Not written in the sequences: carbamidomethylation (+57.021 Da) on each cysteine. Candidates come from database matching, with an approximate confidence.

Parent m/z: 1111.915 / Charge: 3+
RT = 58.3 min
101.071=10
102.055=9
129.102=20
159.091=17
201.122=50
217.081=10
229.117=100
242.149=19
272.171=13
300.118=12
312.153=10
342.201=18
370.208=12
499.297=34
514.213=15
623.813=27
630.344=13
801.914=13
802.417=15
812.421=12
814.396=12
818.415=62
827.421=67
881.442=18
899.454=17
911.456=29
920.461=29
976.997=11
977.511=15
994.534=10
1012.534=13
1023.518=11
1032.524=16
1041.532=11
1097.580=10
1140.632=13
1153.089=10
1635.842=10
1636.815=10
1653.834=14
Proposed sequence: [+42.0106]-GARVELSEQQLQLWPSDVDKLSPTDNLPR
Probability: 0.90
Alternative assignments: none
Modifications: acetylation on the N-terminus
Calculated monoisotopic mass: 3332.7001 Da
Explained intensity: 80%
Organism: Homo sapiens
Measured neutral mass: 3332.723 Da
Fragment ions: 101.071 immonium Q | 102.055 immonium E | 159.091 immonium W | 201.122 internal LS | 217.081 internal SE | 229.117 internal VE | 242.149 internal QL | 272.171 y2 | 300.118 internal PSD | 342.201 internal VEL | 370.208 internal QQL | 499.297 y4 | 514.213 internal PSDVD | 812.421 y7 | 818.415 y15-H2O++ | 827.421 y15++ | 881.442 y8-H2O | 899.454 y8 | 911.456 y16-H2O++ | 920.461 y16++ | 976.997 y17++ | 994.534 y9-H2O | 1012.534 y9 | 1032.524 y18-NH3++ | 1097.580 y19++ | 1140.632 y10 | 1636.815 y15-NH3 | 1653.834 y15

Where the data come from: The origin of the sample is Homo sapiens. Sample details: run type: fraction series; material: post-mortem brain tissue; clinical group: dementia; fraction: ERLIC fraction 09. Fragmentation by HCD.